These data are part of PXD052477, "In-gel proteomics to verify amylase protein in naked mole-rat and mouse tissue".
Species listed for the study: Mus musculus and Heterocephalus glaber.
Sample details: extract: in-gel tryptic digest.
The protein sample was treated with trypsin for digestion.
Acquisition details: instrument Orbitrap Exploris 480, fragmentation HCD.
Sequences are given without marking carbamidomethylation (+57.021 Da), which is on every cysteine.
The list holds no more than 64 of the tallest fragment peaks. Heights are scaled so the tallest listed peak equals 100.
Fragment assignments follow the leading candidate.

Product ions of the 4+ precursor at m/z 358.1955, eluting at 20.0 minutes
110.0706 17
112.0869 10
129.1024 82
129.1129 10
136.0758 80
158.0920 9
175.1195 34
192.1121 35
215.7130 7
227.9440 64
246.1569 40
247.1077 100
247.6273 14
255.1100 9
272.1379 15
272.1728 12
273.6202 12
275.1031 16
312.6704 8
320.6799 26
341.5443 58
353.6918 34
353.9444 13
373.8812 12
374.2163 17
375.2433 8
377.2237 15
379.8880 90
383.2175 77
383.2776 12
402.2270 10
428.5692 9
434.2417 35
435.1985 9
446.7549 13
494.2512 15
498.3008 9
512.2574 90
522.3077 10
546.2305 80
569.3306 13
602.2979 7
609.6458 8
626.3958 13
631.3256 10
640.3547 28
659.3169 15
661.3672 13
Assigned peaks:
175.12	y1
246.16	y2
383.22	y3
192.11	y3^2
512.26	y4
640.35	y5
320.68	y5^2
377.22	y6^2
341.54	y8^3
569.33	y9^2
379.89	y9^3
434.24	y10^3
158.09	y1-NH3
494.25	y4-H2O
247.63	y4-H2O^2
275.10	b2-H2O
546.23	b4-H2O
273.62	b4-H2O^2
659.32	b5-H2O
353.69	precursor-H2O^4
353.94	precursor-NH3^4
272.14	DR internal
383.28	RLL internal
435.20	YDR internal
110.07	imm H
112.09	imm R-NH3
129.11	imm R
136.08	imm Y
Top hit: EYDRLLKEHAR
Confidence: 99%
Molecular formula: C62H100N20O19
Theoretical neutral mass: 1428.7474 Da
Matched intensity: 68%
Cleavages seen: 9 of 10
Source protein: B-cell receptor-associated protein (Bcap31, A0AAX6SFM9)
Location: 245-255
Species: Heterocephalus glaber
Neutral mass: 1428.753 Da
Residues the ladder does not order: R4-L5